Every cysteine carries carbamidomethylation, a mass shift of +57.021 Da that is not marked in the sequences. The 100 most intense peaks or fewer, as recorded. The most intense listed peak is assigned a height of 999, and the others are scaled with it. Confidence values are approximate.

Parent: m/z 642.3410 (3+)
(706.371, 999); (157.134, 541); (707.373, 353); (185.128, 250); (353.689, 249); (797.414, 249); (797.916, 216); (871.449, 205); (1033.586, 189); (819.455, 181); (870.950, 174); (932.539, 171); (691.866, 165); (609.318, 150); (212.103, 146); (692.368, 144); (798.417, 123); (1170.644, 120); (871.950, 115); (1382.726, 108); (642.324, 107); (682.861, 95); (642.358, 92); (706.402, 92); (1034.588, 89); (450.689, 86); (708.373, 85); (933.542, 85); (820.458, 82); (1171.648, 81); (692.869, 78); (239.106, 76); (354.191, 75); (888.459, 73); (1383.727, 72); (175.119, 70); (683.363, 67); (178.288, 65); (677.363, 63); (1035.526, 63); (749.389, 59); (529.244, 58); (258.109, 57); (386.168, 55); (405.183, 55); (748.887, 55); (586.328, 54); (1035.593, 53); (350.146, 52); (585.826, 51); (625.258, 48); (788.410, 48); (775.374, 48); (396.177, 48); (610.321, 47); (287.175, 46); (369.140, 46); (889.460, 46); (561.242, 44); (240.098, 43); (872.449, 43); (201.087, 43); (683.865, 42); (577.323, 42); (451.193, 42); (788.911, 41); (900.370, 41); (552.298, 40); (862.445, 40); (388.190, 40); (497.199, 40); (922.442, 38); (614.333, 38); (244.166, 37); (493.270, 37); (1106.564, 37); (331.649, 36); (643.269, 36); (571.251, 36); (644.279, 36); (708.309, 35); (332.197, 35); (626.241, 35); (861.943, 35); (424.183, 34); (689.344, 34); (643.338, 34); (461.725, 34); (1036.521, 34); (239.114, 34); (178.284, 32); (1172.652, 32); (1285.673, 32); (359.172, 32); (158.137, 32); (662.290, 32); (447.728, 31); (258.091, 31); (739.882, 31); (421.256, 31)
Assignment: AIFPNPDHTLLPGMFVR (confidence 0.99)
Monoisotopic mass: 1924.0029 Da
Explained intensity: 78%
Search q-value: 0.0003
From protein: Multidrug efflux pump subunit AcrA (acrA, P0AE07)
Location: 278-294
Organism: Escherichia coli
Precursor neutral mass: 1924.001 Da
Order taken from the database: A1-I2, F15-V16
Ion assignments: a_2+ (157.134) | a_2+ isotope (158.137) | y_1+ (175.119) | b_2+ (185.128) | internal PN (212.103) | internal HT (239.114) | b_3+ (332.197) | internal PDH (350.146) | y_6++ (353.689) | y_6++ isotope (354.191) | internal FPN (359.172) | y_3+ (421.256) | internal PNPD (424.183) | internal PDHT (451.193) | y_4+ (552.298) | internal PNPDH (561.242) | y_10++ (585.826) | y_10++ isotope (586.328) | y_5+ (609.318) | y_5+ isotope (610.321) | internal PNPDHT (662.290) | internal PDHTLL (677.363) | y_12-H2O++ (682.861) | y_12-H2O++ isotope (683.363) | y_12-H2O++ 2nd isotope (683.865) | y_6-NH3+ (689.344) | y_12++ (691.866) | y_12++ isotope (692.368) | y_12++ 2nd isotope (692.869) | y_6+ (706.371) | y_6+ isotope (707.373) | y_6+ 2nd isotope (708.373) | y_13-H2O++ (739.882) | y_13++ (748.887) | y_13++ isotope (749.389) | y_14-H2O++ (788.410) | y_14-H2O++ isotope (788.911) | y_14++ (797.414) | y_14++ isotope (797.916) | y_14++ 2nd isotope (798.417) | y_7+ (819.455) | y_7+ isotope (820.458) | y_15-H2O++ (861.943) | y_15-H2O++ isotope (862.445) | y_15++ (870.950) | y_15++ isotope (871.449) | y_15++ 2nd isotope (871.950) | y_15++ 3rd isotope (872.449) | y_8+ (932.539) | y_8+ isotope (933.542) | y_9+ (1033.586) | y_9+ isotope (1034.588) | y_9+ 2nd isotope (1035.593) | b_10+ (1106.564) | y_10+ (1170.644) | y_10+ isotope (1171.648) | y_10+ 2nd isotope (1172.652) | y_11+ (1285.673) | y_12+ (1382.726) | y_12+ isotope (1383.727)

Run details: The origin of the sample is Escherichia coli. Recorded for this sample: run type: fraction series; strain: K12; material: affinity pull-down eluate from cell lysate; genotype: SPA-tagged yacL; treatment: anti-FLAG pull-down, bait YacL; extract: sulfo-SDA crosslinked tryptic peptides, peptide size exclusion fraction; fraction: SEC fraction 08. The protease here was trypsin. Data acquired on Orbitrap Fusion Lumos.